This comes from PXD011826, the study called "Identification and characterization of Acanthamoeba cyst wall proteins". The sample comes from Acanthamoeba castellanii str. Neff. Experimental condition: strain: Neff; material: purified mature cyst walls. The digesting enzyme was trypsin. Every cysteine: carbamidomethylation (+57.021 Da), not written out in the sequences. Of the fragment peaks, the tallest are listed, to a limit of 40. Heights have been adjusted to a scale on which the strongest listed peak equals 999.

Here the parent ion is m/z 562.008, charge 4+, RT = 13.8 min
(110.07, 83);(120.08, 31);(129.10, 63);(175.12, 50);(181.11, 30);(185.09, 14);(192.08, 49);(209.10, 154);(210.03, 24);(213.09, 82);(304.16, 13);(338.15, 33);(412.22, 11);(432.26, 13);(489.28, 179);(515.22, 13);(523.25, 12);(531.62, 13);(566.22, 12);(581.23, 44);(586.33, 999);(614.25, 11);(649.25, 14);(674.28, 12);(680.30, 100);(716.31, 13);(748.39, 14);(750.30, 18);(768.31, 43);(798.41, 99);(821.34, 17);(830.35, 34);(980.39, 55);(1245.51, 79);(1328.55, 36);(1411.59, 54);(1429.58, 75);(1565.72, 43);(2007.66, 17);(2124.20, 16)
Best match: AHEENVPDHSETTPDPGKER, 99%
Mods: none
Formula: C92H141N29O37
Intensity explained: 80%
Cleavages seen: 12 of 19
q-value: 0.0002
Source protein: Uncharacterized protein (ACA1_238620, L8GJV5)
Protein's organism: Acanthamoeba castellanii
Fragment ions: immonium H (110.07), y1 (175.12), a2 (181.11), PD-CO internal (185.09), b2 (209.10), PD internal (213.09), y2 (304.16), b3 (338.15), PGKE internal (412.22), y3 (432.26), y4 (489.28), b9^2+ (515.22), b5 (581.23), y5 (586.33), b11-H2O^2+ (614.25), b6 (680.30), y7 (798.41), b15-H2O^2+ (821.34), b15^2+ (830.35), b11 (1245.51), b12-H2O (1328.55), y14 (1565.72)